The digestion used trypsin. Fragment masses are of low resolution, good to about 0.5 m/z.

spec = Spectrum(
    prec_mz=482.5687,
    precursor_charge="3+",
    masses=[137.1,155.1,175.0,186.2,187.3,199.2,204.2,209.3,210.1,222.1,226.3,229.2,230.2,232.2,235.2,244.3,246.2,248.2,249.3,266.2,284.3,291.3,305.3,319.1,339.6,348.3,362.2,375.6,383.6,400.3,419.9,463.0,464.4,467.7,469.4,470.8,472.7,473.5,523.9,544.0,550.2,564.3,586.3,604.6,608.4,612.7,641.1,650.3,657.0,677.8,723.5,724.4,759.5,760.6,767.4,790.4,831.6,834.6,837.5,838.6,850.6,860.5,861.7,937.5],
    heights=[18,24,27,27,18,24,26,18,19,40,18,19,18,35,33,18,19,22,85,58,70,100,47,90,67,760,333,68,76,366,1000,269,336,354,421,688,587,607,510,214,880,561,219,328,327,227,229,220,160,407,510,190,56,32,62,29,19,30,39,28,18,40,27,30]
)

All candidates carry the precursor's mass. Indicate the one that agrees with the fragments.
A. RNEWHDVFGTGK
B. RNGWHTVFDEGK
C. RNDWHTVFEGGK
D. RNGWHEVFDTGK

Result: A, RNEWHDVFGTGK. A count of matched b and y ions gives 14 for A, 2 for B, 3 for C and 6 for D.

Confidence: almost certain, 99%
Matched peaks: 186.2 -> y2-H2O, 204.2 -> y2, 305.3 -> y3, 362.2 -> y4, 400.3 -> b3, 419.9 -> b6²⁺, 469.4 -> b7²⁺, 523.9 -> y9²⁺, 586.3 -> b4, 608.4 -> y6, 612.7 -> b10-H2O²⁺, 650.3 -> b11²⁺, 723.5 -> y7, 724.4 -> y7 M+1, 860.5 -> y8, 937.5 -> b7